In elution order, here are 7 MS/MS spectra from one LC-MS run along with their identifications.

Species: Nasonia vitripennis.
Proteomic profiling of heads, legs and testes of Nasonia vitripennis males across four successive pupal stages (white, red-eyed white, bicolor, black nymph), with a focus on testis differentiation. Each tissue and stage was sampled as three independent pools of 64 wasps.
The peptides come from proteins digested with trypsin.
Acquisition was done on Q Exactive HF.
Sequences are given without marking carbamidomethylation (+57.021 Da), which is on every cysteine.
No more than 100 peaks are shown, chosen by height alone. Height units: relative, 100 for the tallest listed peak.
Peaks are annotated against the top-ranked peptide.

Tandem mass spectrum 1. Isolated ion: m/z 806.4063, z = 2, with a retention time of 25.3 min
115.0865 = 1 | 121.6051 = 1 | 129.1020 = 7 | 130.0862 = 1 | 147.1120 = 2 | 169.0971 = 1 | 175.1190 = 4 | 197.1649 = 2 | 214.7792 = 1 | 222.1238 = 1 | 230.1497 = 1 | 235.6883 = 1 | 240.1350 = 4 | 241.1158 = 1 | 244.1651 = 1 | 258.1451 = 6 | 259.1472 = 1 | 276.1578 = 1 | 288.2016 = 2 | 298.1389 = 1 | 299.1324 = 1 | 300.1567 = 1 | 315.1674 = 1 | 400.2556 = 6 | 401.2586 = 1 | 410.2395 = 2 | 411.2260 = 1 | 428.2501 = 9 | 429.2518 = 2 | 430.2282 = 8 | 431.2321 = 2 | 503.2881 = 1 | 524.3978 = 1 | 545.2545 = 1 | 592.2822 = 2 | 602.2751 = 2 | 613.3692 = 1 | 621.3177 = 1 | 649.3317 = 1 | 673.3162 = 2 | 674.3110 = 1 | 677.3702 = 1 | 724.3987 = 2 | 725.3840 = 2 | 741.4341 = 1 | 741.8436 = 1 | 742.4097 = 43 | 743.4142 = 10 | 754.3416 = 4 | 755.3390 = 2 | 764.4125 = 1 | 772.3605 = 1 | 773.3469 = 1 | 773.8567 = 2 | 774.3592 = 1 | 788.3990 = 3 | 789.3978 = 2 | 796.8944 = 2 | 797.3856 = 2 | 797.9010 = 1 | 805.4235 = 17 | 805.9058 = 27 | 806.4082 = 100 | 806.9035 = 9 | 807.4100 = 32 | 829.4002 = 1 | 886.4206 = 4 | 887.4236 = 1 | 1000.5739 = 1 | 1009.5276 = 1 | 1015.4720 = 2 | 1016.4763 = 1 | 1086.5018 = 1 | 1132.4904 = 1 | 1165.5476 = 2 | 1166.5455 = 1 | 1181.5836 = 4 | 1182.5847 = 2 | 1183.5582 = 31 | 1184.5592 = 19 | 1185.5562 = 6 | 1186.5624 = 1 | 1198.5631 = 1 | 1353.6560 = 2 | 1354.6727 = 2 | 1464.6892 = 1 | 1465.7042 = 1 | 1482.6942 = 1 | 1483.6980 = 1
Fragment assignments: [(129.10, "y1-H2O"), (130.09, "y1-NH3"), (147.11, "y1"), (169.10, "internal PA"), (230.15, "a2"), (240.14, "b2-H2O"), (241.12, "b2-NH3"), (258.15, "b2"), (259.15, "b2 M+1"), (276.16, "y2"), (298.14, "b3-NH3"), (300.16, "internal EGI"), (315.17, "b3"), (400.26, "a4"), (401.26, "a4 M+1"), (410.24, "b4-H2O"), (411.23, "b4-NH3"), (428.25, "b4"), (429.25, "b4 M+1"), (430.23, "y4"), (431.23, "y4 M+1"), (545.25, "y5"), (592.28, "y13 2+"), (602.28, "y6"), (673.32, "y7"), (725.38, "b7"), (741.84, "y16 2+"), (796.89, "precursor-H2O 2+"), (797.39, "precursor-NH3 2+"), (805.91, "precursor 2+"), (806.41, "precursor 2+ M+1"), (806.90, "precursor 2+ M+2"), (829.40, "y9"), (886.42, "y10"), (887.42, "y10 M+1"), (1009.53, "b11"), (1015.47, "y11"), (1016.48, "y11 M+1"), (1086.50, "y12"), (1165.55, "y13-H2O"), (1166.55, "y13-H2O M+1"), (1181.58, "b13"), (1182.58, "b13 M+1"), (1183.56, "y13"), (1184.56, "y13 M+1"), (1185.56, "y13 M+2"), (1186.56, "y13 M+3"), (1353.66, "y15"), (1464.69, "b16"), (1465.70, "b16 M+1"), (1482.69, "y16"), (1483.70, "y16 M+1")]
Candidates, best first:
#1 KEGIPAEGGVAGDGPEK picked at isotope +1 0.99
Modified residues: none
Bonds covered: 14 of 16
From protein: Uncharacterized protein (100119412, A0A7M7G403)
Species: Nasonia vitripennis
Precursor neutral mass: 1610.798 Da (M+1 peak)

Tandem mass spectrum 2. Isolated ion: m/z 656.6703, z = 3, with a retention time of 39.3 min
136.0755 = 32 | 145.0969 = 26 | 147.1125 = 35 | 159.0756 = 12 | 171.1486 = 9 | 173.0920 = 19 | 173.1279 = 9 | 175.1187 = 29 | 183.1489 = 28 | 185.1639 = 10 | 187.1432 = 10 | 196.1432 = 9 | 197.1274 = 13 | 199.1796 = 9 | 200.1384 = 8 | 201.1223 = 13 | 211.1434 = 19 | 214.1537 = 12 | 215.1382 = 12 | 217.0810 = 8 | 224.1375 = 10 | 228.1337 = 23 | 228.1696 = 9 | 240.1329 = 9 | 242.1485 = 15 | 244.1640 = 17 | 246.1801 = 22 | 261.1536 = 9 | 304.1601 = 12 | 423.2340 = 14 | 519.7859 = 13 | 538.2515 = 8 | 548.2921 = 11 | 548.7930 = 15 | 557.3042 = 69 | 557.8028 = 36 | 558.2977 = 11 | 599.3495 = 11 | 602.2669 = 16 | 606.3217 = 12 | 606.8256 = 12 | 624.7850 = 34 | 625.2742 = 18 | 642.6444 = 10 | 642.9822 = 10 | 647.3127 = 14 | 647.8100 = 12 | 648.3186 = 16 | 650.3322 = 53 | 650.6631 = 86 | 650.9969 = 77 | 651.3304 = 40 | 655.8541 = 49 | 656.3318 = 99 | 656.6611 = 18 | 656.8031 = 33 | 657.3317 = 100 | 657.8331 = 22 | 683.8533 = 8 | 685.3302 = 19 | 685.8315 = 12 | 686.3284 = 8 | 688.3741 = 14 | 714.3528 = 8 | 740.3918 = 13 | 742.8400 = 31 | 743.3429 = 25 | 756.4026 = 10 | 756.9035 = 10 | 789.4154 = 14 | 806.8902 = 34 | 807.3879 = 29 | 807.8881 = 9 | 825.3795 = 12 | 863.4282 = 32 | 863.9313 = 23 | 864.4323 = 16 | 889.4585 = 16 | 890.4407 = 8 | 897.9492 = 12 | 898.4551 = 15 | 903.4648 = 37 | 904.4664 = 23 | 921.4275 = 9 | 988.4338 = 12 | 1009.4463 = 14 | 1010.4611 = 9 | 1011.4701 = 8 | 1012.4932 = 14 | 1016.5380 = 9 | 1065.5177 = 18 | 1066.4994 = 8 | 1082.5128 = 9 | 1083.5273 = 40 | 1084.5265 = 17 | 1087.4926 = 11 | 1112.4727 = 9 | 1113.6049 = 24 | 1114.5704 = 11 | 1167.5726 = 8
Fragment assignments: [(136.08, "immonium Y"), (175.12, "y1"), (214.15, "a2"), (224.14, "b2-H2O"), (242.15, "b2"), (423.23, "y3"), (538.25, "y4"), (606.83, "b10-H2O 2+"), (650.33, "precursor-H2O 3+"), (650.66, "precursor-NH3 3+"), (651.00, "precursor-NH3 3+ M+1"), (651.33, "precursor-NH3 3+ M+2"), (656.33, "precursor 3+"), (656.66, "precursor 3+ M+1"), (685.33, "y11 2+"), (685.83, "y11 2+ M+1"), (686.33, "y11 2+ M+2"), (742.84, "y12 2+"), (743.34, "y12 2+ M+1"), (806.89, "y13 2+"), (807.39, "y13 2+ M+1"), (807.89, "y13 2+ M+2"), (863.43, "y14 2+"), (863.93, "y14 2+ M+1"), (864.43, "y14 2+ M+2"), (921.43, "y8")]
Candidates, best first:
#1 QLIKDYERPSQADFTR picked at isotope +1 0.99
Modified residues: none
Bonds covered: 8 of 15
Precursor neutral mass: 1966.989 Da (M+1 peak)

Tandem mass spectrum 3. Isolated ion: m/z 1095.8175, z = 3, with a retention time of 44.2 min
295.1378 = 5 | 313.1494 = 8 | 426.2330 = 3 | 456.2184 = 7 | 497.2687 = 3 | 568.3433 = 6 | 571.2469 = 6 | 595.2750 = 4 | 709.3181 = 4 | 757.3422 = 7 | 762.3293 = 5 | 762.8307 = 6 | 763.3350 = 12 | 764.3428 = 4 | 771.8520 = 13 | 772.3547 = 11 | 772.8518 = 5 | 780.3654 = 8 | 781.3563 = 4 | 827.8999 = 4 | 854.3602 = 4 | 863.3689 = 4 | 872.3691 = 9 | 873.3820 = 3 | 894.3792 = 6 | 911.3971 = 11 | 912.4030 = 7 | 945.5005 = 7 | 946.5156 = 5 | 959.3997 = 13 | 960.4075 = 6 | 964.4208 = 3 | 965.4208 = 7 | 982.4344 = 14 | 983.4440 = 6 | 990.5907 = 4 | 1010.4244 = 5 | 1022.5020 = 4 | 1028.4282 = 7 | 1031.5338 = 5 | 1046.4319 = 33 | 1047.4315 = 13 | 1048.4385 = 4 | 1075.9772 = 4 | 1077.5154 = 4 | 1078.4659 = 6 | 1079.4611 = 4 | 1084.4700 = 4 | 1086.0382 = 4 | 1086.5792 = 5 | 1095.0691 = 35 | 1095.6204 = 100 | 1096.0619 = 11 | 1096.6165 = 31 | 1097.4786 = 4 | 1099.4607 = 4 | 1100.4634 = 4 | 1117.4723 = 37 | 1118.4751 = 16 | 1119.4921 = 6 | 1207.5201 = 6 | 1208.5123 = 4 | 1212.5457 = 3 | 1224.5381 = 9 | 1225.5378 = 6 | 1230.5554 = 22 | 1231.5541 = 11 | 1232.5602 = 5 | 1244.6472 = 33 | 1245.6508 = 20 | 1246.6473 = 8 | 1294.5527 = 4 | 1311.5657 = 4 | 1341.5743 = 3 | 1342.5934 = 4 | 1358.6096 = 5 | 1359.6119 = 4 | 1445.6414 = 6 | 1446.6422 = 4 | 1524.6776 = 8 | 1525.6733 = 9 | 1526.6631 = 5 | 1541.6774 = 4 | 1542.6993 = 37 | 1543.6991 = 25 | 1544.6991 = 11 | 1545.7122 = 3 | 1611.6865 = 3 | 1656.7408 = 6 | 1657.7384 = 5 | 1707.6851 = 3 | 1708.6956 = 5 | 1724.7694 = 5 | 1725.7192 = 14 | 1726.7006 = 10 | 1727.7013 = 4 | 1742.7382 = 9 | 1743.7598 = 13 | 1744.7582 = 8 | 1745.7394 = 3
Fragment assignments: [(295.14, "internal PSQ-H2O"), (313.15, "internal PSQ"), (426.23, "internal PSQL"), (456.22, "y4"), (497.27, "internal PSQLA"), (571.25, "y5"), (595.28, "b5"), (709.32, "b6"), (757.34, "y7"), (762.33, "b14-H2O 2+"), (762.83, "b14-NH3 2+"), (763.34, "b7-NH3"), (764.34, "b7-NH3 M+1"), (771.85, "y15 2+"), (772.35, "y15 2+ M+1"), (772.85, "y15 2+ M+2"), (780.37, "b7"), (854.36, "y8-H2O"), (863.37, "b16-NH3 2+"), (872.37, "y8"), (894.38, "b8-NH3"), (911.40, "b8"), (912.40, "b8 M+1"), (959.40, "y9"), (960.41, "y9 M+1"), (964.42, "b9-H2O"), (965.42, "b9-NH3"), (982.43, "b9"), (983.44, "b9 M+1"), (1028.43, "y10-H2O"), (1046.43, "y10"), (1047.43, "y10 M+1"), (1048.44, "y10 M+2"), (1075.98, "b20-NH3 2+"), (1078.47, "b10-H2O"), (1079.46, "b10-H2O M+1"), (1084.47, "b20 2+"), (1099.46, "y11-H2O"), (1100.46, "y11-H2O M+1"), (1117.47, "y11"), (1118.48, "y11 M+1"), (1207.52, "b11-NH3"), (1212.55, "y12-H2O"), (1224.54, "b11"), (1225.54, "b11 M+1"), (1230.56, "y12"), (1231.55, "y12 M+1"), (1232.56, "y12 M+2"), (1294.55, "b12-NH3"), (1311.57, "b12"), (1341.57, "y13-NH3"), (1358.61, "y13"), (1359.61, "y13 M+1"), (1445.64, "y14"), (1446.64, "y14 M+1"), (1524.68, "y15-H2O"), (1525.67, "y15-NH3"), (1541.68, "b14"), (1542.70, "y15"), (1543.70, "y15 M+1"), (1544.70, "y15 M+2"), (1545.71, "y15 M+3"), (1656.74, "y16"), (1657.74, "y16 M+1"), (1725.72, "b16-NH3"), (1742.74, "b16"), (1743.76, "y17"), (1744.76, "y17 M+1")]
Candidates, best first:
#1 QSHELNAMANQSTESNPSQLASSDSVDHTQA picked at isotope +1 0.99
Modified residues: none
Bonds covered: 20 of 30
From protein: BSD domain-containing protein (100121657, A0A7M7Q613)
Species: Nasonia vitripennis
Precursor neutral mass: 3284.431 Da (M+1 peak)

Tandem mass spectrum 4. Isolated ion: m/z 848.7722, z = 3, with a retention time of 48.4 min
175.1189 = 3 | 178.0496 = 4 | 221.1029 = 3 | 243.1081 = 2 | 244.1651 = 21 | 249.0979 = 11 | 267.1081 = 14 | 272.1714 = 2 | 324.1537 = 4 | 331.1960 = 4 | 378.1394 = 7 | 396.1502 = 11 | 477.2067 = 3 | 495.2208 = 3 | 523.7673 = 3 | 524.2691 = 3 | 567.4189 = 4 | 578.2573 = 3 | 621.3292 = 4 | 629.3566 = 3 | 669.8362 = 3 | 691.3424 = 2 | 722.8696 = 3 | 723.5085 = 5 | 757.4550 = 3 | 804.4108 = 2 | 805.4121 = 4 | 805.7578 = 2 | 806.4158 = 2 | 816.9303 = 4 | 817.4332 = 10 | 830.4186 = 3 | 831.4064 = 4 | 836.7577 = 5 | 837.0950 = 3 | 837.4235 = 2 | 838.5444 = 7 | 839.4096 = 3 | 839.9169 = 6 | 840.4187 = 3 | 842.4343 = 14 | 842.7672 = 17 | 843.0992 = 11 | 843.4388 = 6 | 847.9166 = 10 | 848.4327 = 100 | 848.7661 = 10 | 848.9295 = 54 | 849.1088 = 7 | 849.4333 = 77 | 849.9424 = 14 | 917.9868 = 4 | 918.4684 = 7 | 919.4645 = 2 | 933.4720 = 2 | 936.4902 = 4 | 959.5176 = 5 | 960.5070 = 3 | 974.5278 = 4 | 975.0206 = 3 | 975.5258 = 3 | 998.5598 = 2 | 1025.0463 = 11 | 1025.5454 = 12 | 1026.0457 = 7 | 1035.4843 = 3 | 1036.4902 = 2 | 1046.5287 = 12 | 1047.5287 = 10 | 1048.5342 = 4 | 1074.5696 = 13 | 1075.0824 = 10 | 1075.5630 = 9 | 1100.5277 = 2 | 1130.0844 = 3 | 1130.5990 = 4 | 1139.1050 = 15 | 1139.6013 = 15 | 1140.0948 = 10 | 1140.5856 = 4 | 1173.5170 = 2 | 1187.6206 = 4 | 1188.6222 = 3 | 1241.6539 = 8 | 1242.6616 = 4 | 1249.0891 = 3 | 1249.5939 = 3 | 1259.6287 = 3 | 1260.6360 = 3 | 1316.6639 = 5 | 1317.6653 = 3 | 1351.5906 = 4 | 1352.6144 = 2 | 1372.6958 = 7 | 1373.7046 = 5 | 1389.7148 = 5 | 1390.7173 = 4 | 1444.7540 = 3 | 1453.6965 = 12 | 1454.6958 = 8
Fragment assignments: [(244.17, "y2"), (249.10, "b2-H2O"), (267.11, "b2"), (331.20, "y3"), (378.14, "b3-H2O"), (396.15, "b3"), (477.21, "b4-H2O"), (495.22, "b4"), (578.26, "b5-H2O"), (629.36, "y6"), (669.84, "b11-H2O 2+"), (691.34, "b6-H2O"), (757.46, "y7"), (804.41, "y14 2+"), (842.43, "precursor-H2O 3+"), (842.77, "precursor-H2O 3+ M+1"), (843.10, "precursor-H2O 3+ M+2"), (843.44, "precursor-H2O 3+ M+3"), (848.43, "precursor 3+"), (848.77, "precursor 3+ M+1"), (917.99, "y16 2+"), (918.47, "b8-H2O"), (919.46, "b8-H2O M+1"), (936.49, "b8"), (959.52, "y9"), (974.53, "y17 2+"), (1025.05, "y18 2+"), (1025.55, "y18 2+ M+1"), (1026.05, "y18 2+ M+2"), (1074.57, "y19 2+"), (1130.08, "y20-H2O 2+"), (1139.11, "y20 2+"), (1139.60, "y20 2+ M+1"), (1140.09, "y20 2+ M+2"), (1187.62, "y11"), (1188.62, "y11 M+1"), (1316.66, "y12"), (1317.67, "y12 M+1"), (1444.75, "y13")]
Candidates, best first:
#1 EHEVTINLYKEIDSDKAVQSPK picked at isotope +1 0.99
Modified residues: none
Bonds covered: 14 of 21
From protein: CS domain-containing protein (100114871, A0A7M7QHC0)
Species: Nasonia vitripennis
Precursor neutral mass: 2543.295 Da (M+1 peak)

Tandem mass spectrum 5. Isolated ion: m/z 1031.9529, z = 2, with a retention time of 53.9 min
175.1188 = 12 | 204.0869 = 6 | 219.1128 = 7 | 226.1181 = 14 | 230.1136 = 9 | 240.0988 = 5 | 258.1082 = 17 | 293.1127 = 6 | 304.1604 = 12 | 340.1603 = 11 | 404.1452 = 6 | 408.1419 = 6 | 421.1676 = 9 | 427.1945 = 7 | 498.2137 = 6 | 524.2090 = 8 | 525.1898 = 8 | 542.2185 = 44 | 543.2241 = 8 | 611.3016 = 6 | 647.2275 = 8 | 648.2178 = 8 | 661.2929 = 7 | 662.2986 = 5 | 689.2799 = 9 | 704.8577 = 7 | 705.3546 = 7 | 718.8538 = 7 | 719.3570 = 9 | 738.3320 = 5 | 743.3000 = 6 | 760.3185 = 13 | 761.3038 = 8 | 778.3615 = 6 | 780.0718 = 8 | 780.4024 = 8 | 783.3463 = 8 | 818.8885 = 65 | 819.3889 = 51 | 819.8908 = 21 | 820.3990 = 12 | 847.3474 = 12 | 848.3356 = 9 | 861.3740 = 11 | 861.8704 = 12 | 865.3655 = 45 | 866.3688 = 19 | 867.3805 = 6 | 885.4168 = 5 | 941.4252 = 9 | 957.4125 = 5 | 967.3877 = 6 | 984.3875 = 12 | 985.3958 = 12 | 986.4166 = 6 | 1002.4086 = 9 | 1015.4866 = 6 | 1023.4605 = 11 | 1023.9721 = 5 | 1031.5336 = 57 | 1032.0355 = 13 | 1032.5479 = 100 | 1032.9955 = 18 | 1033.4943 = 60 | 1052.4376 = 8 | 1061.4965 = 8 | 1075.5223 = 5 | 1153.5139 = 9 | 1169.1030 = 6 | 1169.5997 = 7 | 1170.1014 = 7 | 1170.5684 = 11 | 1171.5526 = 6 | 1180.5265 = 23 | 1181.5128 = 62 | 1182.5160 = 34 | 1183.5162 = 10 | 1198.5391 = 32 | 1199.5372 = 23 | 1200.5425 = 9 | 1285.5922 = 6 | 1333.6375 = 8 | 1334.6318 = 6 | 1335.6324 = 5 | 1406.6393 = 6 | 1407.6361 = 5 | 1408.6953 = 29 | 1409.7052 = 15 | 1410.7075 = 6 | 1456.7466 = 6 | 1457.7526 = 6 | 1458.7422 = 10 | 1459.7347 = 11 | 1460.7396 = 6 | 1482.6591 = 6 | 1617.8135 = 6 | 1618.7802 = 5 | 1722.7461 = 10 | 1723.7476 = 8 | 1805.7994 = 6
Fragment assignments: [(219.11, "internal FA"), (226.12, "internal PQ"), (230.11, "a2"), (240.10, "b2-H2O"), (258.11, "b2"), (293.11, "internal EY"), (340.16, "internal PQN"), (404.15, "b3-NH3"), (408.14, "internal YED"), (421.17, "b3"), (427.19, "internal PQNS"), (542.22, "internal PQNSD"), (543.22, "internal PQNSD M+1"), (647.23, "b5-H2O"), (648.22, "b5-NH3"), (760.32, "b6-H2O"), (761.30, "b6-NH3"), (847.35, "b7-H2O"), (848.34, "b7-NH3"), (861.37, "b15-H2O 2+"), (861.87, "b15-NH3 2+"), (865.37, "b7"), (866.37, "b7 M+1"), (984.39, "b8-H2O"), (985.40, "b8-NH3"), (1002.41, "b8"), (1023.46, "precursor-NH3 2+"), (1061.50, "y10"), (1180.53, "b10-H2O"), (1181.51, "b10-NH3"), (1182.52, "b10-NH3 M+1"), (1183.52, "b10-NH3 M+2"), (1198.54, "b10"), (1199.54, "b10 M+1"), (1200.54, "b10 M+2"), (1285.59, "y12"), (1406.64, "b12-NH3"), (1407.64, "b12-NH3 M+1"), (1722.75, "b15-NH3"), (1723.75, "b15-NH3 M+1"), (1805.80, "y16")]
Candidates, best first:
#1 QEYEDISHPVPQNSDFAS 0.90
Modified residues: none
Mass error: -0.2 ppm
Bonds covered: 6 of 17
From protein: Uncharacterized protein (100120541, A0A7M7G5J8)
Species: Nasonia vitripennis
Precursor neutral mass: 2061.891 Da

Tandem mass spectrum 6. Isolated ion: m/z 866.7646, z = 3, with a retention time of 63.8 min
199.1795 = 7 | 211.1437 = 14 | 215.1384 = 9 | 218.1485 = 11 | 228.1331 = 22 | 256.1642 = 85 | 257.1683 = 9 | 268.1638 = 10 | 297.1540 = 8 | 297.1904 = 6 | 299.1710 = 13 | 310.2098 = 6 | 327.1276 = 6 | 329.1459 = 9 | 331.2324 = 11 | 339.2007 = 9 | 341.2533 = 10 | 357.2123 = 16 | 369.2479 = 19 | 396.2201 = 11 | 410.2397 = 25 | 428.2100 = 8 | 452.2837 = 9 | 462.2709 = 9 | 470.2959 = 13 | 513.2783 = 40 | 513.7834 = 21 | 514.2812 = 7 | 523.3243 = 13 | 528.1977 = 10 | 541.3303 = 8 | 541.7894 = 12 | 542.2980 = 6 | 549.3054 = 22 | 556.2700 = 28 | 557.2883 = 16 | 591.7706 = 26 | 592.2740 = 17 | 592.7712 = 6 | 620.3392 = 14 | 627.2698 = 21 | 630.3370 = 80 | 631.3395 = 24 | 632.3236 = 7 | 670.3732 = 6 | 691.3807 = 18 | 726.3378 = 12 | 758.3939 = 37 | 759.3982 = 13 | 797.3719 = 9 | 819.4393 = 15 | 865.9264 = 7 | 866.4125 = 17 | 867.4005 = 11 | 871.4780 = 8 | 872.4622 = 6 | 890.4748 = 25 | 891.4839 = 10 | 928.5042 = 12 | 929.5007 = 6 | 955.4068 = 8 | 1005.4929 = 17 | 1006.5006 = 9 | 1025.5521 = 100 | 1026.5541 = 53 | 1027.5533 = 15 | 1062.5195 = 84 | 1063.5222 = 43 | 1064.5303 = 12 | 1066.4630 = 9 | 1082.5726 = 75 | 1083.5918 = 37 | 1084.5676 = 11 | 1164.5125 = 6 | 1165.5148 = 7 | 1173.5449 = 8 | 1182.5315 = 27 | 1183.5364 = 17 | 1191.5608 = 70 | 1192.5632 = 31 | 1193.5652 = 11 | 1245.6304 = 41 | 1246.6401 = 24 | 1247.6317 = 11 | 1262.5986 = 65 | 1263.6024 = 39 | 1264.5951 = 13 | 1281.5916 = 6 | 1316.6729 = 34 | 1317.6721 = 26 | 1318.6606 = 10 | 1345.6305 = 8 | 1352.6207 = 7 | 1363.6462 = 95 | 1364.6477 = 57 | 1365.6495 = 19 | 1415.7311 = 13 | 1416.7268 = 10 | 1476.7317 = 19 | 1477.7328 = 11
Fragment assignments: [(228.13, "b2"), (268.16, "internal PGL"), (299.17, "b3"), (327.13, "internal PND"), (329.15, "internal QAE"), (339.20, "internal LQP"), (396.22, "internal PGLQ"), (428.21, "b4"), (513.28, "y9 2+"), (513.78, "y9 2+ M+1"), (514.28, "y9 2+ M+2"), (541.79, "y10 2+"), (556.27, "b5"), (627.27, "internal PNDSNV"), (630.34, "y5"), (631.34, "y5 M+1"), (758.39, "y6"), (759.40, "y6 M+1"), (871.48, "y7"), (928.50, "y8"), (929.50, "y8 M+1"), (1025.55, "y9"), (1026.55, "y9 M+1"), (1027.55, "y9 M+2"), (1082.57, "y10"), (1164.51, "b11-H2O"), (1165.51, "b11-NH3"), (1182.53, "b11"), (1183.54, "b11 M+1"), (1245.63, "y11"), (1246.64, "y11 M+1"), (1281.59, "b12"), (1316.67, "y12"), (1317.67, "y12 M+1"), (1352.62, "b13"), (1415.73, "y13"), (1416.73, "y13 M+1")]
Candidates, best first:
#1 VQAEQPNDSNVVAYGPGLQPQMVR picked at isotope +1 0.99
Modified residues: none
Bonds covered: 13 of 23
Precursor neutral mass: 2597.272 Da (M+1 peak)

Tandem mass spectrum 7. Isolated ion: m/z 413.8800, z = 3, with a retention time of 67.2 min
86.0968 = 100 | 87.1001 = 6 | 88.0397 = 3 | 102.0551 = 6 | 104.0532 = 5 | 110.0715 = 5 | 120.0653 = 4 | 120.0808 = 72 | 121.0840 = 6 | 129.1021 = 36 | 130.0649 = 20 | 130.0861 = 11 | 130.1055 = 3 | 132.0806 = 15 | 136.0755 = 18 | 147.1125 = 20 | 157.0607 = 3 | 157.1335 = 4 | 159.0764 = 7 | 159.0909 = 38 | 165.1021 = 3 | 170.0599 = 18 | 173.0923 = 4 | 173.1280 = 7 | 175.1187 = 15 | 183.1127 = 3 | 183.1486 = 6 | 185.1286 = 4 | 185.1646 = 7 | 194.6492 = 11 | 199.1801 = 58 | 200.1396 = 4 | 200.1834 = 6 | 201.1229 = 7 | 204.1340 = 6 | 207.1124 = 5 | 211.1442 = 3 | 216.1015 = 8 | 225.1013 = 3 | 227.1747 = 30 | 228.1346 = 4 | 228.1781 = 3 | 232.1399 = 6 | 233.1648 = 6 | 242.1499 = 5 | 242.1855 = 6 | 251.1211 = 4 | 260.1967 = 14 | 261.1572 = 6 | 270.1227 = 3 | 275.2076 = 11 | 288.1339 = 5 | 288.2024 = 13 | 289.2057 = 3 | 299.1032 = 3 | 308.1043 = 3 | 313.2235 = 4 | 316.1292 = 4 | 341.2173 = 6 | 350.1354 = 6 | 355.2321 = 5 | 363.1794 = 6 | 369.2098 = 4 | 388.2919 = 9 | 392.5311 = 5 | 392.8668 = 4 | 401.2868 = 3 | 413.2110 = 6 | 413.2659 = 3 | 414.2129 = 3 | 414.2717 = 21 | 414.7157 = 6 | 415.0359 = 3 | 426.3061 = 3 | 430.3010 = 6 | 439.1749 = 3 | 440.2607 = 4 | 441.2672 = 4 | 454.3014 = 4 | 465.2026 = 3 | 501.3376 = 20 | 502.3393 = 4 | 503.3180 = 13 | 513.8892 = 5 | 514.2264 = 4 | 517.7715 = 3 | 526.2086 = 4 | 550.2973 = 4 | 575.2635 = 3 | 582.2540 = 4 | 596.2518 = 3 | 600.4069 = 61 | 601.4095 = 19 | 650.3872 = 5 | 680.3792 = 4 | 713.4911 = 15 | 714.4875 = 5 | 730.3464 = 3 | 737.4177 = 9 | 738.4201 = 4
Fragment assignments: [(86.10, "immonium L/I"), (87.10, "immonium L/I M+1"), (88.04, "immonium D"), (102.06, "immonium E"), (120.08, "immonium F"), (121.08, "immonium F M+1"), (129.10, "y1-H2O"), (130.09, "y1-NH3"), (130.11, "y1-H2O M+1"), (147.11, "y1"), (159.09, "immonium W"), (194.65, "y3 2+"), (275.21, "y2"), (288.13, "a2"), (316.13, "b2"), (350.14, "internal SFD"), (369.21, "y6 2+"), (388.29, "y3"), (503.32, "y4"), (517.77, "y8-H2O 2+"), (650.39, "y5"), (737.42, "y6"), (738.42, "y6 M+1")]
Candidates, best first:
#1 WEWSFDIKK picked at isotope +1 0.98
Modified residues: none
Bonds covered: 7 of 8
Precursor neutral mass: 1238.618 Da (M+1 peak)